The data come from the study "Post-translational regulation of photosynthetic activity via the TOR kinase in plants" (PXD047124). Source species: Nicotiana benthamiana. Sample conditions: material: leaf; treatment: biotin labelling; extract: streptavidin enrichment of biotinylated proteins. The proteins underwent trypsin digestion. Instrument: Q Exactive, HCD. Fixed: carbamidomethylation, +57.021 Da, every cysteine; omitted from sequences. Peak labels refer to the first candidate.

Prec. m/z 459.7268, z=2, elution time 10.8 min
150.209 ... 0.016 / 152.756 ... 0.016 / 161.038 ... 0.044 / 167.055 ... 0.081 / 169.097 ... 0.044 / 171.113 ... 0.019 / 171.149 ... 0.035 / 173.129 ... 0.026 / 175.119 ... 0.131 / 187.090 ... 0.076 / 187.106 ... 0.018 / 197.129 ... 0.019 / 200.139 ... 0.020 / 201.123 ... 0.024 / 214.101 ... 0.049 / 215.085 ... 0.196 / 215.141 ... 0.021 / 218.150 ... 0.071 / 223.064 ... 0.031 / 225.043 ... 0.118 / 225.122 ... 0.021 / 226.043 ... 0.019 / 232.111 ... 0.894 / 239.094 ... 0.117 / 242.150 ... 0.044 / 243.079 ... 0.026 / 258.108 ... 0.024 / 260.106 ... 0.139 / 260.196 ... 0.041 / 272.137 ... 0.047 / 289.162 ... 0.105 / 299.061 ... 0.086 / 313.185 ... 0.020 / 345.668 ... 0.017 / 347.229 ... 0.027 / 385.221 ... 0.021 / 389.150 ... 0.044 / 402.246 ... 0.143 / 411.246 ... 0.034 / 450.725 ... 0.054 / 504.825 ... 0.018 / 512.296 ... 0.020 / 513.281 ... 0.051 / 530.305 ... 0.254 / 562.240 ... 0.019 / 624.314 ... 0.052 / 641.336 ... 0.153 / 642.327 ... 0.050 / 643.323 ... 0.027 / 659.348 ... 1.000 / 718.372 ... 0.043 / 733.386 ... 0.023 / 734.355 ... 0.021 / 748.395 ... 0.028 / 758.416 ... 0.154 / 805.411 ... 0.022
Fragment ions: y1 (175.12) | a2 (232.11) | int. QI (242.15) | int. EQ (258.11) | b2 (260.11) | y2-NH3 (272.14) | y2 (289.16) | y3-NH3 (385.22) | b3 (389.15) | y3 (402.25) | precursor-H2O^2 (450.73) | y4-H2O (512.30) | y4-NH3 (513.28) | y4 (530.31) | y5-H2O (641.34) | y5-NH3 (642.33) | y5 (659.35) | y6 (758.42)
Candidate: CVEQINR (high)
Theoretical neutral mass: 917.4389 Da; Error: +0.2 ppm; Intensity explained: 68%; Backbone bonds with an ion: 6 of 6; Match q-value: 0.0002; Neutral mass: 917.439 Da; Residues whose order the peaks leave open: none